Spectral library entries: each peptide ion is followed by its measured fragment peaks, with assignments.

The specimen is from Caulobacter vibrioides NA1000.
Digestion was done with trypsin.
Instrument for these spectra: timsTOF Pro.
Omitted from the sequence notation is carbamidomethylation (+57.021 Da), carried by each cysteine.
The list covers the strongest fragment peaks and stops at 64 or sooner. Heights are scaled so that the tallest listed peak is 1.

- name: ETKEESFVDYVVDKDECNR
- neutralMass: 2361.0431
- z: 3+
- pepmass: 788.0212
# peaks
Mz 470.226 Int 0.02 b4-H2O;
Mz 488.235 Int 0.01 b4;
Mz 567.767 Int 0.03 y9²⁺;
Mz 693.267 Int 0.03 y5;
Mz 745.011 Int 0.02 y18³⁺;
Mz 756.344 Int 0.01 y12²⁺;
Mz 821.357 Int 0.02 y6;
Mz 833.376 Int 0.02 b7-H2O;
Mz 936.388 Int 0.07 y7;
Mz 993.936 Int 0.01 y16-NH3²⁺;
Mz 1035.455 Int 0.02 y8;
Mz 1035.468 Int 0.02;
Mz 1036.454 Int 0.04;
Mz 1047.460 Int 0.03 b9-H2O;
Mz 1065.476 Int 0.01 b9;
Mz 1199.538 Int 0.01;
Mz 1297.595 Int 0.04 y10;
Mz 1327.615 Int 0.01 b11;
Mz 1420.640 Int 0.04;
Mz 1658.767 Int 0.02 y13;
Mz 1745.774 Int 0.03 y14;
Mz 1874.823 Int 0.05 y15;
Mz 2003.868 Int 0.07 y16;
Mz 2131.957 Int 0.08 y17;
Mz 2131.966 Int 0.04;
Mz 2233.013 Int 0.05 y18;
Mz 2344.043 Int 0.48;
Mz 2351.904 Int 0.01;
Mz 2362.050 Int 1.00 parent
ID confidence: 0.99

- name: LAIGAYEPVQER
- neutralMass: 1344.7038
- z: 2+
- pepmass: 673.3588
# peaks
Mz 226.117 Int 0.03;
Mz 242.151 Int 0.15 internal-AIG;
Mz 268.164 Int 0.03;
Mz 286.122 Int 0.05;
Mz 292.134 Int 0.07;
Mz 298.210 Int 0.04 b3;
Mz 303.169 Int 0.03;
Mz 308.159 Int 0.02;
Mz 313.146 Int 0.03;
Mz 313.187 Int 0.11 internal-AIGA;
Mz 314.673 Int 0.02;
Mz 324.228 Int 0.04;
Mz 327.232 Int 0.03;
Mz 355.230 Int 0.03 b4;
Mz 356.239 Int 0.03;
Mz 371.195 Int 0.04;
Mz 377.219 Int 0.05;
Mz 378.211 Int 0.03;
Mz 398.276 Int 0.05;
Mz 405.209 Int 0.06 internal-IGAY;
Mz 413.261 Int 0.03;
Mz 415.192 Int 0.04 y3-NH3;
Mz 432.217 Int 0.07 y3;
Mz 448.253 Int 0.04;
Mz 461.238 Int 0.04;
Mz 473.273 Int 0.04;
Mz 476.250 Int 0.04;
Mz 488.183 Int 0.03;
Mz 506.192 Int 0.09;
Mz 506.261 Int 0.03;
Mz 514.200 Int 0.03;
Mz 531.285 Int 0.03 y4;
Mz 534.260 Int 0.03;
Mz 535.266 Int 0.03;
Mz 561.330 Int 0.03;
Mz 568.287 Int 0.02;
Mz 569.311 Int 0.04;
Mz 589.336 Int 0.06 b6;
Mz 602.324 Int 0.03;
Mz 605.297 Int 0.04;
Mz 610.324 Int 0.04 y5-H2O;
Mz 611.312 Int 0.05 y5-NH3;
Mz 614.396 Int 0.06;
Mz 616.342 Int 0.03;
Mz 628.340 Int 1.00 y5;
Mz 684.415 Int 0.03;
Mz 701.429 Int 0.11;
Mz 718.378 Int 0.10 b7;
Mz 740.341 Int 0.06;
Mz 757.383 Int 0.59 y6;
Mz 772.471 Int 0.12;
Mz 843.511 Int 0.07;
Mz 920.444 Int 0.70 y7;
Mz 922.424 Int 0.03;
Mz 922.474 Int 0.03;
Mz 958.533 Int 0.03;
Mz 991.482 Int 0.27 y8;
Mz 1045.552 Int 0.09;
Mz 1048.502 Int 0.29 y9;
Mz 1049.503 Int 0.33 y9 13C;
Mz 1051.503 Int 0.03;
Mz 1116.597 Int 0.10;
Mz 1161.587 Int 0.32 y10;
Mz 1329.700 Int 0.04
ID confidence: 0.99